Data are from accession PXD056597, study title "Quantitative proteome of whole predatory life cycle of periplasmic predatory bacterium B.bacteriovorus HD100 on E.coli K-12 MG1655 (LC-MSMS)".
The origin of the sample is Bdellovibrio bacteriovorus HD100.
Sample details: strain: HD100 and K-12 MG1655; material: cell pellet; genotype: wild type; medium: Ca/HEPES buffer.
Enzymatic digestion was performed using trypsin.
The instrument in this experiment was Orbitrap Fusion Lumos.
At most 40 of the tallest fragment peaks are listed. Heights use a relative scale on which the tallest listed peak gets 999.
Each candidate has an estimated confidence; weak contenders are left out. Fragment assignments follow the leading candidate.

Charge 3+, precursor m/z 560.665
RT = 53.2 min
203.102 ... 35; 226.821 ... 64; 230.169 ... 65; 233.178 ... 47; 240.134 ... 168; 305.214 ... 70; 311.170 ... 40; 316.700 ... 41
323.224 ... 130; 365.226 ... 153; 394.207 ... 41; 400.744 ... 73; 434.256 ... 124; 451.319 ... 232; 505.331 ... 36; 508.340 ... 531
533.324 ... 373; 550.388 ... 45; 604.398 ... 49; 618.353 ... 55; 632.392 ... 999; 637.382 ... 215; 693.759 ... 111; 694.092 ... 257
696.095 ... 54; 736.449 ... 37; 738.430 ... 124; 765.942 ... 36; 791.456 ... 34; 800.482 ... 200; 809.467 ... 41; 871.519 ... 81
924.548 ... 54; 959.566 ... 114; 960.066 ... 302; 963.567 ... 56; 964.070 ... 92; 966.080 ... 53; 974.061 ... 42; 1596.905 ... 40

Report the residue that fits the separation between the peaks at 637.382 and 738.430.
Gap: 101.048 | Match: threonine (T) | Residue mass: 101.048

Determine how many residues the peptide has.
Length: 11 residues.

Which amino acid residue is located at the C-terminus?
Lysine, K.

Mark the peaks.
451.319 = y1 +K[+304.2071], 508.340 = y2 +G, 637.382 = y3 +E, 738.430 = y4 +T, 809.467 = y5 +A, 434.256 = b1 +[+304.2071]-E, 533.324 = b2 +V, 632.392 = b3 +V, 800.482 = b5 +PA, 871.519 = b6 +A, 791.456 = y5-H2O, 924.548 = b7-H2O, 505.331 = a2, 604.398 = a3, 240.134 = internal PAA, 311.170 = internal PAAA, 305.214 = whole tag

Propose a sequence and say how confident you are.
[+304.2071]-EVVPAAATEGK[+304.2071] (prob. 99%)

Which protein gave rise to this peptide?
ABC-type transport system, permease component (Bd0342, Q6MQW1), residues 75 to 85.